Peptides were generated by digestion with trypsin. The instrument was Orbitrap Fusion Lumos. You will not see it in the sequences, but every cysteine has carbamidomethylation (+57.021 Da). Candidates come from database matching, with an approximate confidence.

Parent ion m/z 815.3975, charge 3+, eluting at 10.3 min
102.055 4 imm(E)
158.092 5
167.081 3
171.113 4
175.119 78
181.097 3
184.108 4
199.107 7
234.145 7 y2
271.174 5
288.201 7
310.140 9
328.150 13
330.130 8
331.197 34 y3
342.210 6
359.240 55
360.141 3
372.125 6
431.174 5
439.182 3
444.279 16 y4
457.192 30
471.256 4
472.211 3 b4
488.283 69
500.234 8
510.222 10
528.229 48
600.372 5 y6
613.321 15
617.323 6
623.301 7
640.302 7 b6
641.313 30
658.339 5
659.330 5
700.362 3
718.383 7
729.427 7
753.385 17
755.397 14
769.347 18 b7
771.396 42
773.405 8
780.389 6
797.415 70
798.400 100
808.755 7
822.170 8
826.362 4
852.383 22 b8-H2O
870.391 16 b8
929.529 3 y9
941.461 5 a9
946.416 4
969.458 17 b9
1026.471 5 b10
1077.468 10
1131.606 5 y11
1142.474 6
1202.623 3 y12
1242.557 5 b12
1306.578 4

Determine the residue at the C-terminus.
That is lysine (K).

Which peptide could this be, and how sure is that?
REEGPAETVGSEASDTVEGVLPSK, very high, 99%

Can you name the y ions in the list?
y2, y3, y4, y6, y9, y11 and y12.

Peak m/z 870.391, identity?
The signal at m/z 870.391 corresponds to b8, namely the first 8 residues (REEGPAET), charge 1+.

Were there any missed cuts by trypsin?
1 missed: after R1.